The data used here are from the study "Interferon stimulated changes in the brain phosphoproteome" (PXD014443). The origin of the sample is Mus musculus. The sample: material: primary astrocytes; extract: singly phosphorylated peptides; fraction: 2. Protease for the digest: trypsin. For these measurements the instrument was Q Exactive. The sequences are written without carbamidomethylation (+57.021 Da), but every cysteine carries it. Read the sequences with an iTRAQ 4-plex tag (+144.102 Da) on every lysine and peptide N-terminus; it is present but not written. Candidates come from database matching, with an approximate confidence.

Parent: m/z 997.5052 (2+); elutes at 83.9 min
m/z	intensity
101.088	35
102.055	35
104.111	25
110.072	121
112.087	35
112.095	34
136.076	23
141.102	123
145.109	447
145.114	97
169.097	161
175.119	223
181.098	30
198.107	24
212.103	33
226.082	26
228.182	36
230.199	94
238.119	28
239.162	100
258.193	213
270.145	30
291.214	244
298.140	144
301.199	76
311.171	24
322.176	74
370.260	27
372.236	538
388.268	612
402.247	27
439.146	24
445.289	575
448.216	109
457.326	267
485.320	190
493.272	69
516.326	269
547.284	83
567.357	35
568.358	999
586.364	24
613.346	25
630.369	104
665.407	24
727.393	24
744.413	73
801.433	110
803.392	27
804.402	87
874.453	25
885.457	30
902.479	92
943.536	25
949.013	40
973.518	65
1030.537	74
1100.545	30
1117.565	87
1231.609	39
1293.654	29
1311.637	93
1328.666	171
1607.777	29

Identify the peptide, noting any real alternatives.
* LNIT(+79.97)PNSGATGNNAGPK | 99%

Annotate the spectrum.
- cleaved tag, 145.109
- internal-PN, 212.103
- a1, 230.199
- b1, 258.193
- y1, 291.214
- b2, 372.236
- y2, 388.268
- y3, 445.289
- a3, 457.326
- b3, 485.320
- y4, 516.326
- b4-H3PO4, 568.358
- y5-NH3, 613.346
- y5, 630.369
- b5-H3PO4, 665.407
- y6, 744.413
- y7, 801.433
- y8-NH3, 885.457
- y8, 902.479
- y9, 973.518
- y10, 1030.537
- y11-NH3, 1100.545
- y11, 1117.565
- y12, 1231.609
- y13-NH3, 1311.637
- y13, 1328.666

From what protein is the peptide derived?
Protein NDRG1 (Ndrg1, Q62433), residues 372 to 388.

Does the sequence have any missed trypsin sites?
The peptide contains none.